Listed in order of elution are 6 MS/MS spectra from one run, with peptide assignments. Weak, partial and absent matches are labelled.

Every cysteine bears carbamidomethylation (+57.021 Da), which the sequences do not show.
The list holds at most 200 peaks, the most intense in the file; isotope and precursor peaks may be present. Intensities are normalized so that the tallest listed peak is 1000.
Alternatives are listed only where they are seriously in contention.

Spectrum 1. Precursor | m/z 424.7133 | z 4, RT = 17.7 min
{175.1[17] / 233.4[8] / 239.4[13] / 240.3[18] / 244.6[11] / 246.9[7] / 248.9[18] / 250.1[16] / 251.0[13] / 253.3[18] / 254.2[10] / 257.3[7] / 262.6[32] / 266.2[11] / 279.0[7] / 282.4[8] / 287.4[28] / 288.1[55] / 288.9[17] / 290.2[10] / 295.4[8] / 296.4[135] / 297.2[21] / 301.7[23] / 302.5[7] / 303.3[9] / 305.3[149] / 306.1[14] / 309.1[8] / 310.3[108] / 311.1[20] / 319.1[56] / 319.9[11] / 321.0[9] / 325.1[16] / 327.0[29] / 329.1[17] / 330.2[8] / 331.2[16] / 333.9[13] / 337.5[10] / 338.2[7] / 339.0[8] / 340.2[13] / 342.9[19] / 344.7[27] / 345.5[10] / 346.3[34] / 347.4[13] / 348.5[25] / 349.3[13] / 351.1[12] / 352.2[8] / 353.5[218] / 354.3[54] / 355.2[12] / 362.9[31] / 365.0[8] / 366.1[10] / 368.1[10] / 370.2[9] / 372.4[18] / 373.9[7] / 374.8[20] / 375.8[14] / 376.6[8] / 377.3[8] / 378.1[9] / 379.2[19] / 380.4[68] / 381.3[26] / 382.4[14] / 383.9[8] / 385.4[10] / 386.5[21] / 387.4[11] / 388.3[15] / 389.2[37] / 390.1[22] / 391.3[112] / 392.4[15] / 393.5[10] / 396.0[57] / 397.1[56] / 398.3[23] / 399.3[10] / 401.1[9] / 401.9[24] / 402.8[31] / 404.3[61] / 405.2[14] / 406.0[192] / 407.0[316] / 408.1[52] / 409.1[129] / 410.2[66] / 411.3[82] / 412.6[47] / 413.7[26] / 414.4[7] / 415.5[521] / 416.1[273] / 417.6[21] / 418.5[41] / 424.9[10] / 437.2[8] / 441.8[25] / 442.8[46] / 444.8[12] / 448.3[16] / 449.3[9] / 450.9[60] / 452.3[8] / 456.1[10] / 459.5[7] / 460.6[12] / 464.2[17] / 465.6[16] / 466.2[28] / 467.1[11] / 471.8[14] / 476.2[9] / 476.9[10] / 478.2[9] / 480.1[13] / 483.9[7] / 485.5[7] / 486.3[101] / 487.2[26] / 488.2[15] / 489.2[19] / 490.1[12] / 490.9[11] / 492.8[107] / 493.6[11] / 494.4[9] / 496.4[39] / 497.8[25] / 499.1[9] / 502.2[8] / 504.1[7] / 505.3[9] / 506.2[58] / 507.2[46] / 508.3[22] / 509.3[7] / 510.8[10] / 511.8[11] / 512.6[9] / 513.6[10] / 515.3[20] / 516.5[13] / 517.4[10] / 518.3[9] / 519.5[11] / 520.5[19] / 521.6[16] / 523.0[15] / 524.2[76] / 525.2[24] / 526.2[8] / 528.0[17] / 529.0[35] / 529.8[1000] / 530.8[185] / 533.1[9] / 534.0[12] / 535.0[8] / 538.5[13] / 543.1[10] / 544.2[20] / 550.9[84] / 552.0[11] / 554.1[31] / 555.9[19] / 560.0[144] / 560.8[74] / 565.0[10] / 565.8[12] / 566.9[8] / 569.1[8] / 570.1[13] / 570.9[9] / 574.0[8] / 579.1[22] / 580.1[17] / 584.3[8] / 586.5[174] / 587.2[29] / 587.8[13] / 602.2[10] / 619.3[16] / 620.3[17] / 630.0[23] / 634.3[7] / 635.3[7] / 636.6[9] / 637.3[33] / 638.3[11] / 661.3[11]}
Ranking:
#1 QHNGSISAEHGIGLM[Oxidation]K at M+1 | near certain, 99%
Peaks accounted for: 529.8 (y10(2+)), 407.0 (y3), 353.5 (y10(3+) or b7-18(2+)), 586.5 (y11(2+)), 560.0 (b11(2+)), 409.1 (a4), 391.3 (y11(3+)), 486.3 (y9(2+)), 550.9 (b11-18(2+)), 411.3 (b12(3+)), 524.2 (b5), 408.1 (y3 M+1), 637.3 (b6), 525.2 (b5 M+1), 638.3 (b6 M+1)

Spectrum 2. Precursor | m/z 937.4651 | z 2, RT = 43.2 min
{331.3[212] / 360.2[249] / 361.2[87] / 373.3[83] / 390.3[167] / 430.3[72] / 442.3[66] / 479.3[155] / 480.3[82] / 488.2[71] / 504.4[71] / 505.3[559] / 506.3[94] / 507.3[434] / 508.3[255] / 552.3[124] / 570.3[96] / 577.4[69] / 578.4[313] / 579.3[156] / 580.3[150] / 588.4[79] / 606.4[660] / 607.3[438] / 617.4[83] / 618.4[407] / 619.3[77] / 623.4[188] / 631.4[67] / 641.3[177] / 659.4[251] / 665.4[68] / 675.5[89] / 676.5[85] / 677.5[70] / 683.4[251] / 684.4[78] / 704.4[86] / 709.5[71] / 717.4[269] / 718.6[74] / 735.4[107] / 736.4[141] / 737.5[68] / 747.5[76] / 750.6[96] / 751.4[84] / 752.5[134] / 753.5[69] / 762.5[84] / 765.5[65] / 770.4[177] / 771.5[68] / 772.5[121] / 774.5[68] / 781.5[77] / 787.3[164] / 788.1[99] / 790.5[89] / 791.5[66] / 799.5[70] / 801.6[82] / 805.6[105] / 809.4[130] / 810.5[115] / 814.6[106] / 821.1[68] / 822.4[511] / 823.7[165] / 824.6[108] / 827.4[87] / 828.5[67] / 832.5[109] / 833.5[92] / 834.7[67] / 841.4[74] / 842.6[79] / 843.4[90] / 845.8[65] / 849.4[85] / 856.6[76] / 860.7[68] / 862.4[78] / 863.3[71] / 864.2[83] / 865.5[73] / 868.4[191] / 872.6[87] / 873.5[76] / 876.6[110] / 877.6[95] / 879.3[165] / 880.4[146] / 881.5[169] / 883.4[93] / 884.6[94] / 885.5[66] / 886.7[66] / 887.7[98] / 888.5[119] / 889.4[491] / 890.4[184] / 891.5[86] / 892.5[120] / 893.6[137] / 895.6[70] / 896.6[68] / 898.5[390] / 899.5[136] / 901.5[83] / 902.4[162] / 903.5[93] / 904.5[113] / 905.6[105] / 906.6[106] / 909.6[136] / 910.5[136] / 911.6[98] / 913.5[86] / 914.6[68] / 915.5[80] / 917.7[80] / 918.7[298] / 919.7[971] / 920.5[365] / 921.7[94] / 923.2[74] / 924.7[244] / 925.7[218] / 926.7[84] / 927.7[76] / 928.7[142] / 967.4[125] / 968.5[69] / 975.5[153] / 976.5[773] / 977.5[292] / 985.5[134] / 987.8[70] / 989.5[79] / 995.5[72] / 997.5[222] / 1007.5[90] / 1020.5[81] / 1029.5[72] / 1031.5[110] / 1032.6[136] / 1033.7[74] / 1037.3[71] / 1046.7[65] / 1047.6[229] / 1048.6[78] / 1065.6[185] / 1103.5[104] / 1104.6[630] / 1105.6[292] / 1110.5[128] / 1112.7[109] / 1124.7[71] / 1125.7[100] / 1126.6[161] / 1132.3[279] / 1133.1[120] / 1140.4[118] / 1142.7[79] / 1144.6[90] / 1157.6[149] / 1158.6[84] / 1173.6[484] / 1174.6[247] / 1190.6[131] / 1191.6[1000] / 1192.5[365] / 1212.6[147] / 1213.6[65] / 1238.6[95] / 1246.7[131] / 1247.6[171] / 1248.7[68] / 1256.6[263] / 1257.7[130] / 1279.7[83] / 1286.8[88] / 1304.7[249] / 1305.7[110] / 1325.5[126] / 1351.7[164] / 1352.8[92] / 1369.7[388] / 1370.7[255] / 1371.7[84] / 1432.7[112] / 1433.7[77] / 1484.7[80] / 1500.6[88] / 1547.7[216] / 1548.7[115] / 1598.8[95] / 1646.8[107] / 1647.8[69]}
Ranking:
#1 VQVDQLSGASGDVLN[Deamidated]NTR | likely, 80%
#2 VQVDQLSGASGDVLNN[Deamidated]TR | long shot, 15%
The site of the modification is ambiguous.
Peaks accounted for (top candidate): 1191.6 (y12), 976.5 (y9), 1104.6 (y11), 505.3 (y4), 889.4 (y8), 618.4 (y5), 898.5 (b9), 1369.7 (b14), 1192.5 (y12 M+1), 1105.6 (y11 M+1), 977.5 (y9 M+1), 717.4 (y6), 1256.6 (b13), 1370.7 (b14 M+1), 683.4 (b6), 1304.7 (y13), 1047.6 (y10), 1547.7 (y15), 890.4 (y8 M+1), 770.4 (b7), 881.5 (b9-17), 390.3 (y3), 1351.7 (b14-18), 1157.6 (b12), 928.7 (precursor-18(2+)), 899.5 (b9 M+1), 752.5 (b7-18), 985.5 (b10), 809.4 (b8-18), 1257.7 (b13 M+1), 552.3 (b5-18), 1548.7 (y15 M+1), 1432.7 (y14), 1305.7 (y13 M+1), 832.5 (y7), 1646.8 (y16), 570.3 (b5), 1238.6 (b13-18), 1598.8 (b16), 506.3 (y4 M+1), 1352.8 (b14-18 M+1), 827.4 (b8), 1158.6 (b12 M+1), 373.3 (y3-17), 1484.7 (b15), 1048.6 (y10 M+1), 684.4 (b6 M+1), 619.3 (y5 M+1), 1433.7 (y14 M+1), 718.6 (y6 M+1), 1029.5 (y10-18), 488.2 (y4-17), 799.5 (a8), 1647.8 (y16 M+1), 665.4 (b6-18), 771.5 (b7 M+1), 774.5 (y15(2+)), 442.3 (b4)

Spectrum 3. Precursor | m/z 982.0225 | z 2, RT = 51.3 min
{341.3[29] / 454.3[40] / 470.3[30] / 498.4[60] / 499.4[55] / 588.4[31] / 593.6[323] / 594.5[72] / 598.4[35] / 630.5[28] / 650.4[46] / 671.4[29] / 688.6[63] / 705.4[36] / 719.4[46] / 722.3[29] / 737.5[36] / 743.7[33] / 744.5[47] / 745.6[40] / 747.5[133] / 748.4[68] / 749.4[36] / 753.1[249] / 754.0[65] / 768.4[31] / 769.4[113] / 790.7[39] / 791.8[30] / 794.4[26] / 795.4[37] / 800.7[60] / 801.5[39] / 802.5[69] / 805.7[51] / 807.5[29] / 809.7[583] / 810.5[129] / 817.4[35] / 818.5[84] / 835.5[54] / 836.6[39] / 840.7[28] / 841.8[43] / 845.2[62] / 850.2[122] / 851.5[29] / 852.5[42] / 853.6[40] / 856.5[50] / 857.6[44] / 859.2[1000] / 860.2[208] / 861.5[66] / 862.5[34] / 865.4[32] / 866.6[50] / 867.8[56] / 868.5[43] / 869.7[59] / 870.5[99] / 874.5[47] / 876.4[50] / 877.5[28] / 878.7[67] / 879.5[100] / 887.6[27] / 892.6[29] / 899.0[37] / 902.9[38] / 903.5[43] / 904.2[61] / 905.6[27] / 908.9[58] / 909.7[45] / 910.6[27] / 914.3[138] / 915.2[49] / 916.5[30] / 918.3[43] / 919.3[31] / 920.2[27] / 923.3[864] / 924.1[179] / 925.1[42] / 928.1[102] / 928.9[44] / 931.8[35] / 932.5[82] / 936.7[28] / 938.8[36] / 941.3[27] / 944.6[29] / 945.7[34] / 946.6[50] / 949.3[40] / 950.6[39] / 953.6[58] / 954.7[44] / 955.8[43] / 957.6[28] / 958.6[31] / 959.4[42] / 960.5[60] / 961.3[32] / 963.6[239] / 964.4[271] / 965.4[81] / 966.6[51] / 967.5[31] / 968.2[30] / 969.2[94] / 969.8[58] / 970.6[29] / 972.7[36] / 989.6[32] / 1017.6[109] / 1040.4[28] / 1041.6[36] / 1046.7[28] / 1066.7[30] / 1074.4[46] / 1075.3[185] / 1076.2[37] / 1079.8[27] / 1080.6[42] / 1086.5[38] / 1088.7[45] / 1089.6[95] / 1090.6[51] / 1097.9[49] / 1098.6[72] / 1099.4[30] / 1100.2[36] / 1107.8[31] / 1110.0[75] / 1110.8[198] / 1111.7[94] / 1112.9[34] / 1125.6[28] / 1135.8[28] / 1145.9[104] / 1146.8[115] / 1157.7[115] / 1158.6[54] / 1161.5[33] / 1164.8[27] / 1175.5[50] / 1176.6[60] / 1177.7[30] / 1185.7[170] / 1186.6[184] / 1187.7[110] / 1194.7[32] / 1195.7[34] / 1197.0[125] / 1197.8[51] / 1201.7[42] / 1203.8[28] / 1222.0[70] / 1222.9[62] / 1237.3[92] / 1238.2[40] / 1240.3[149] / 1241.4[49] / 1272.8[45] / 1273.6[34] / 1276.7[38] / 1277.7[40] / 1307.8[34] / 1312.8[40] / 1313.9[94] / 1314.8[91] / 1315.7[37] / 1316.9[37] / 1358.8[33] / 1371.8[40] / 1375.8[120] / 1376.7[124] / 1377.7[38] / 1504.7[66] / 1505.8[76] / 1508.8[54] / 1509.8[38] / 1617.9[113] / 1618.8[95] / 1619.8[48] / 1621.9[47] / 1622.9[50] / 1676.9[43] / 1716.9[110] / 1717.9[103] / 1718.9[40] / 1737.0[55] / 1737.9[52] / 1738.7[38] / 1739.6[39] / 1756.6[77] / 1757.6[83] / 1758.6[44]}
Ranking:
#1 KPDLPVSHDWTVEIVQV at M+1 | near certain, 99%
Peaks accounted for: 859.2 (b15(2+)), 923.3 (b16(2+)), 809.7 (b14(2+)), 753.1 (b13(2+)), 1376.7 (b12 M+1), 1375.8 (b12), 1157.7 (b10-18), 1617.9 (b14), 769.4 (y7-18), 1716.9 (b15), 1717.9 (b15 M+1), 1618.8 (b14 M+1), 1505.8 (b13 M+1), 1504.7 (b13), 1737.0 (y15), 1508.8 (y13), 1737.9 (y15 M+1), 1175.5 (b10), 856.5 (b8-18), 1622.9 (y14 M+1), 874.5 (b8), 1621.9 (y14), 719.4 (b7-18), 650.4 (b6), 1312.8 (y11), 454.3 (b4), 1276.7 (b11), 1509.8 (y13 M+1), 737.5 (b7), 989.6 (b9), 341.3 (b3)

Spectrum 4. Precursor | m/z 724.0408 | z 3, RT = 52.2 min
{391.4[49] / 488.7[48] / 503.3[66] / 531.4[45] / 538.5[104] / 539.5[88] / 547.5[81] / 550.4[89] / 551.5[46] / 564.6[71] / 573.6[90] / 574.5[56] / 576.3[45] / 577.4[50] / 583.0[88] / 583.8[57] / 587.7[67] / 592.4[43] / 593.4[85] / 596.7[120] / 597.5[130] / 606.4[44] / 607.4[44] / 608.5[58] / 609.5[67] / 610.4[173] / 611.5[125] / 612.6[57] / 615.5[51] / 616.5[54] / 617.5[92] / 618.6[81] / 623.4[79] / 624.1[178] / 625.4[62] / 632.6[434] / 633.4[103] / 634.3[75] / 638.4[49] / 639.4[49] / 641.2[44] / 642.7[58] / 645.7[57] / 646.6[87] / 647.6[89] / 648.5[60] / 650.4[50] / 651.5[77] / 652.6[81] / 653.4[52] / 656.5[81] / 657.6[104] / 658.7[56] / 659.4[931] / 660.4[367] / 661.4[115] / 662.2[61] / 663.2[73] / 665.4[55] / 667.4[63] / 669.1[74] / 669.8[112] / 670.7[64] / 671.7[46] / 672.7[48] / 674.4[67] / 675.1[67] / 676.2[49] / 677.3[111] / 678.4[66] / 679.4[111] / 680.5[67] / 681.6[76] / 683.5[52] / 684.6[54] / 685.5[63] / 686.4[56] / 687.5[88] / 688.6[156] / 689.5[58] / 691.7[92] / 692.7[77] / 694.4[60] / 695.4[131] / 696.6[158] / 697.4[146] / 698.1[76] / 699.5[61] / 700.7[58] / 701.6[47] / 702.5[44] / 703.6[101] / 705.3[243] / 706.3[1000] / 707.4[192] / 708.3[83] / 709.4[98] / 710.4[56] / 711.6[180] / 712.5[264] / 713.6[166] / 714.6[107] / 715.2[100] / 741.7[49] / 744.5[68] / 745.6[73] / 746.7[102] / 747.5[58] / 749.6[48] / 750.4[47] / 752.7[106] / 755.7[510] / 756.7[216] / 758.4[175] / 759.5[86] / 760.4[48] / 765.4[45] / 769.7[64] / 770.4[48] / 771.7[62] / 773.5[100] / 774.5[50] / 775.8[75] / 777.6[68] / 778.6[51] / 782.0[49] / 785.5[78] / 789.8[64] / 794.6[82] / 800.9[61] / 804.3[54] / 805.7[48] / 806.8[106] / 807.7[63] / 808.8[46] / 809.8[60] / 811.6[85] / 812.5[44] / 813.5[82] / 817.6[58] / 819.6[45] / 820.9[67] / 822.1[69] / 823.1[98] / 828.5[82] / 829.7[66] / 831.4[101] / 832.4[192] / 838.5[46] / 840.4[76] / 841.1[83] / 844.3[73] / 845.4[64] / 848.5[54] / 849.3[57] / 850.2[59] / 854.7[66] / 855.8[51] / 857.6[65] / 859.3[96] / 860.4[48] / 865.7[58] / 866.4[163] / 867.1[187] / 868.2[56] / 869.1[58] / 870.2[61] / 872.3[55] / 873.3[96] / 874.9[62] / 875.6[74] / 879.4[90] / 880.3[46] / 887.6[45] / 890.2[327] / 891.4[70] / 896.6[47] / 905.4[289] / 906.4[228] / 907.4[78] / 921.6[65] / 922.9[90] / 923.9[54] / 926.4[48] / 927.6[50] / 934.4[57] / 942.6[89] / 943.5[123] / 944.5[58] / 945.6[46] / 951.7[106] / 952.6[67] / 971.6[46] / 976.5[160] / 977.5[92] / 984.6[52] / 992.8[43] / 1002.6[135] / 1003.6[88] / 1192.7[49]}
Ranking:
#1 SGLQDLAHVTAVAFVPGQDDK at M+2 | near certain, 98%
Peaks accounted for: 706.3 (b14(2+)), 659.4 (y6), 755.7 (b15(2+)), 632.6 (b13(2+)), 660.4 (y6 M+1), 905.4 (y8), 832.4 (b17(2+)), 758.4 (y7), 976.5 (y9), 538.5 (y10(2+) or b11-18(2+)), 977.5 (y9 M+1), 759.5 (y7 M+1), 547.5 (b11(2+)), 921.6 (b9), 1192.7 (b12)

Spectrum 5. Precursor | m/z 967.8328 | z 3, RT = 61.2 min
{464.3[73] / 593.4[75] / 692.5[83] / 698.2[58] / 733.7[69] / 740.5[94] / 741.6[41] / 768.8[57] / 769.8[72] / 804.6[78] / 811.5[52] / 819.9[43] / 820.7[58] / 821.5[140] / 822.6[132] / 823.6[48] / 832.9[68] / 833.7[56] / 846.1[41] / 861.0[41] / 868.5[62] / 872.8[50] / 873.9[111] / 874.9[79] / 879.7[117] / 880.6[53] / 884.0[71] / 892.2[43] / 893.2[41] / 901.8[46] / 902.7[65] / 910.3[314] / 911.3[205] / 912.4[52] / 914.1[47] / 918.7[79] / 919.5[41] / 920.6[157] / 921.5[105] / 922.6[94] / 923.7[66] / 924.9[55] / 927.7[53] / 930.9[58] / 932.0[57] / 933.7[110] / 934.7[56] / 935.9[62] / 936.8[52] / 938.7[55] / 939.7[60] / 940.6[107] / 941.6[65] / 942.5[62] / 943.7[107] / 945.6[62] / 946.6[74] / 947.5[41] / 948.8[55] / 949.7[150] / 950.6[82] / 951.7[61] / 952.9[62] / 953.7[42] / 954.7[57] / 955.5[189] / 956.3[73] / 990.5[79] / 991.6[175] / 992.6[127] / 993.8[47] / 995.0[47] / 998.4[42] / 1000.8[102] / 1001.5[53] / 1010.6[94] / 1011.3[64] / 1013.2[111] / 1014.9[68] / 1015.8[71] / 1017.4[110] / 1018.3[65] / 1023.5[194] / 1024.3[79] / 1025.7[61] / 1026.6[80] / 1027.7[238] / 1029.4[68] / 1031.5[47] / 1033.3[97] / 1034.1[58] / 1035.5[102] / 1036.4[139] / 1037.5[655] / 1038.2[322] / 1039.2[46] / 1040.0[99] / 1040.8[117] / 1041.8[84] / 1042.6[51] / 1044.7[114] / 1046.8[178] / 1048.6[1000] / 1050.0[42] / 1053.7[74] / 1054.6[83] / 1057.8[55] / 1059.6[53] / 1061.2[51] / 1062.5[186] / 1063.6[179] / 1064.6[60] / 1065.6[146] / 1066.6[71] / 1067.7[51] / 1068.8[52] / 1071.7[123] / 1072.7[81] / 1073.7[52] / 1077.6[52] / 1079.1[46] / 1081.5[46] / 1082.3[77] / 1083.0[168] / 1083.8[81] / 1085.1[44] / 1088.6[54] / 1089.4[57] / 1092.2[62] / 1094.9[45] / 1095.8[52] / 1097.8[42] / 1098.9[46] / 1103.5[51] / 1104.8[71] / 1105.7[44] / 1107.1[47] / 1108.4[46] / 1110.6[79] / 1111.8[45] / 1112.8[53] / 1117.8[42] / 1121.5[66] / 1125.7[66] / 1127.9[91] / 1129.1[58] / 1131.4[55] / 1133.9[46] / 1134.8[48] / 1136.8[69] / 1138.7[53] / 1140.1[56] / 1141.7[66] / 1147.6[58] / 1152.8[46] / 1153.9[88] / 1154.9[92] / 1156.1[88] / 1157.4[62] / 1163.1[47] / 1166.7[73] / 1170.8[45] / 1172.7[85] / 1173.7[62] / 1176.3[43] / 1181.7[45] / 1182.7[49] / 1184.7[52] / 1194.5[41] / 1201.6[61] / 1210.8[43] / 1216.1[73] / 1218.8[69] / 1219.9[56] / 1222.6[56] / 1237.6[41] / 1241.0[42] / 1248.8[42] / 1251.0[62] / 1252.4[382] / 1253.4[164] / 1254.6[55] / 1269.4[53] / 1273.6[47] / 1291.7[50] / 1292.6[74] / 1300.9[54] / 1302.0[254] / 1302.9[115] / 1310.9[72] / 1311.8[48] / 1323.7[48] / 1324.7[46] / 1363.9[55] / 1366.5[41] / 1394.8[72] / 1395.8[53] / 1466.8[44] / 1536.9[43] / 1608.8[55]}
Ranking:
#1 AALEQQVAELQAAAAAAGTAAAVEVETTSR at M+3 | likely, 65%
#2 AALEQQVAELQ[Deamidated]AAAAAAGTAAAVEVETTSR at M+2 | long shot, 15%
A deamidated peptide is hard to tell from a heavier isotope of the unmodified one.
Peaks accounted for (top candidate): 910.3 (b20-18(2+)), 1062.5 (y10), 991.6 (y9), 920.6 (y8), 821.5 (y7), 992.6 (y9 M+1), 1044.7 (y22(2+)), 940.6 (b9), 921.5 (y8 M+1), 1035.5 (b10-18 or y22-18(2+)), 740.5 (b7), 1153.9 (b25(2+)), 692.5 (y6), 593.4 (y5), 1053.7 (b10), 464.3 (y4), 1394.8 (b14), 941.6 (b9 M+1), 1395.8 (b14 M+1), 811.5 (b8), 1291.7 (y13), 1323.7 (b13), 1324.7 (b13 M+1), 1181.7 (b11), 1536.9 (b16), 741.6 (b7 M+1)

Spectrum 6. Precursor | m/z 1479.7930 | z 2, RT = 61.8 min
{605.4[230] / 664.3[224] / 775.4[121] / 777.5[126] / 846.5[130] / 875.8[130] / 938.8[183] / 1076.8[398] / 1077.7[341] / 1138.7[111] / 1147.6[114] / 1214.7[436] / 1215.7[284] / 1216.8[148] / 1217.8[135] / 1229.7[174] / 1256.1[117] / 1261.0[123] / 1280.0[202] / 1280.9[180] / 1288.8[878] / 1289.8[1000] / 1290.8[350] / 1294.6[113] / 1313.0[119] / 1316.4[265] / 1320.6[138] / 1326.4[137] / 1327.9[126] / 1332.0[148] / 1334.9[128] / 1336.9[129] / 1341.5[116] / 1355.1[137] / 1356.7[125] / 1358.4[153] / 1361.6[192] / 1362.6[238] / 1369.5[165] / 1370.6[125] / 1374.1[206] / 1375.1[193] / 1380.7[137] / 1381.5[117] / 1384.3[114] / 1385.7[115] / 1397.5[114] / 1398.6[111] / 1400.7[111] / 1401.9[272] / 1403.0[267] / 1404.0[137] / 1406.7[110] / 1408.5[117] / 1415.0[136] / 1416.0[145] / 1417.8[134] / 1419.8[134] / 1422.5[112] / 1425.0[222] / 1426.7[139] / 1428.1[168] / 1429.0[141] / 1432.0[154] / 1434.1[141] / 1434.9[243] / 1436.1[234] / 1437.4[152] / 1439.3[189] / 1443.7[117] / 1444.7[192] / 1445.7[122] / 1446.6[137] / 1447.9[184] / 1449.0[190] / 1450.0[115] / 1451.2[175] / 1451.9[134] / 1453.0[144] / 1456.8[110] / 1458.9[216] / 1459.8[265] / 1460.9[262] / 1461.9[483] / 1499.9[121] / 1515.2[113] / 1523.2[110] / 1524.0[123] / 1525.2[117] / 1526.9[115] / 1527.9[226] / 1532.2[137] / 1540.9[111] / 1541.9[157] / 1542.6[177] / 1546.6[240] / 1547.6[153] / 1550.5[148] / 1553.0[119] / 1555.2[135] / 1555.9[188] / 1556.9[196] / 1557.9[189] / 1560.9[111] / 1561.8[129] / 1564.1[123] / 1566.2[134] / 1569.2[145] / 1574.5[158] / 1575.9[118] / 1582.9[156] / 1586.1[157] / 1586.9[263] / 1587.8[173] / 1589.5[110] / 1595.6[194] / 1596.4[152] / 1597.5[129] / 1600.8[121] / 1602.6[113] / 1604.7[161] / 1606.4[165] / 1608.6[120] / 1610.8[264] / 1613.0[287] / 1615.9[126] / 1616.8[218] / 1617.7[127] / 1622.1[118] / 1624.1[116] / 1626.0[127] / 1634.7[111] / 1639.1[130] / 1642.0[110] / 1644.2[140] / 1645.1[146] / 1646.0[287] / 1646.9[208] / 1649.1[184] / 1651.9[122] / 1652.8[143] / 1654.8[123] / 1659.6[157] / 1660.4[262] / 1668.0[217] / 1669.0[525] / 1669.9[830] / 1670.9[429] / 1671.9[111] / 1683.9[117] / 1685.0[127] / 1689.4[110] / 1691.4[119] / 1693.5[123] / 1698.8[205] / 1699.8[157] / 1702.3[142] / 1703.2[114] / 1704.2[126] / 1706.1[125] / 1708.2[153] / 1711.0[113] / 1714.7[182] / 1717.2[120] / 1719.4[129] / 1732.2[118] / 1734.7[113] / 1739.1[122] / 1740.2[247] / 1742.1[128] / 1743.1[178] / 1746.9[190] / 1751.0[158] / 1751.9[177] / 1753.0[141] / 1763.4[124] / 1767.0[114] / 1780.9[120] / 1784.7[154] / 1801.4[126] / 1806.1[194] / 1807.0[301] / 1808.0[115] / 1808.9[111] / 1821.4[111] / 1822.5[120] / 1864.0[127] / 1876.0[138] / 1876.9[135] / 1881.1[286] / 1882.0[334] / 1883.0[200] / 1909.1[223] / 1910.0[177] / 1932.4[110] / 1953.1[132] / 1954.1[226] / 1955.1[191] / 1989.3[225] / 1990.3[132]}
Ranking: unassigned

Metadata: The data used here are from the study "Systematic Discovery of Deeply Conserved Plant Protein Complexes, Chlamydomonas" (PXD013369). The sample was prepared from Chlamydomonas reinhardtii. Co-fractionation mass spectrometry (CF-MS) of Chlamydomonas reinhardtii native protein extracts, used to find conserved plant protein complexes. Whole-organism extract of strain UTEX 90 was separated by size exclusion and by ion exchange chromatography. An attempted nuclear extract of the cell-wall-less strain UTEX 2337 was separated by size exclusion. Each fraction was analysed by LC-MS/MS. The sample: run type: fraction series; material: whole cells; fraction: 50. Digested with trypsin. Fragmented using CID. Low-resolution MS/MS; allow 0.5 m/z on fragment masses.